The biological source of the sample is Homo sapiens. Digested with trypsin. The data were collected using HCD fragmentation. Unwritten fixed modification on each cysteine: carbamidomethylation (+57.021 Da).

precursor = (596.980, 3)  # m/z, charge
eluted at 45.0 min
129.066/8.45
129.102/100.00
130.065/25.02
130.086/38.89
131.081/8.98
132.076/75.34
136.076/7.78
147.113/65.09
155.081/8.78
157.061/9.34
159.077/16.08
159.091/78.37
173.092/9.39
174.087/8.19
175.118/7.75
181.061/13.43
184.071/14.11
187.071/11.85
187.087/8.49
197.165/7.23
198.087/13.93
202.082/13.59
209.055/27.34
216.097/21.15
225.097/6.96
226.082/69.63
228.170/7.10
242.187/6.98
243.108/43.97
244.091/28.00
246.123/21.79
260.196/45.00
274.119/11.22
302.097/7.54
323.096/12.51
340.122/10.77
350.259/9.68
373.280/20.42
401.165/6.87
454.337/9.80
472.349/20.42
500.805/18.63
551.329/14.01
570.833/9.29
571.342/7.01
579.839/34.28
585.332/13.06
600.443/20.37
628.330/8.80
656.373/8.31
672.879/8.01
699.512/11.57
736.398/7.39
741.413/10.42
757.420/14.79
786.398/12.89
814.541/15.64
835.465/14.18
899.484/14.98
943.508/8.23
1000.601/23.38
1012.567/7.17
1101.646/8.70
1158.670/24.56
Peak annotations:
y1 +K	147.113
y2 +L	260.196
y3 +I	373.280
y4 +V	472.349
y5 +K	600.443
y6 +V	699.512
y6²⁺	350.259
y7 +D	814.541
y9 +GE	1000.601
y9²⁺	500.805
y10 +T	1101.646
y10²⁺	551.329
y11 +G	1158.670
y11²⁺	579.839
y12²⁺ +W	672.879
b2 +NQ	243.108
y1-H2O	129.102
y1-NH3	130.086
y2-H2O	242.187
y4-H2O	454.337
y11-H2O²⁺	570.833
b2-H2O	225.097
b2-NH3	226.082
b3-NH3	340.122
GT-CO internal	131.081
GT internal	159.077
NS-CO internal	174.087
NS-H2O internal	184.071
GE internal	187.071
GTG-H2O internal	198.087
NS internal	202.082
GTG internal	216.097
VK internal	228.170
SW-CO internal	246.123
SW internal	274.119
GED internal	302.097
GEDV internal	401.165
Imm-W	159.091
Potential peptides:
  NQNSWGTGEDVKVILK via the M+1 peak (confidence 90%)
Elemental formula: C78H126N22O26
Calculated monoisotopic mass: 1786.9214 Da
Intensity explained: 70%
Precursor neutral mass: 1787.918 Da (M+1 peak)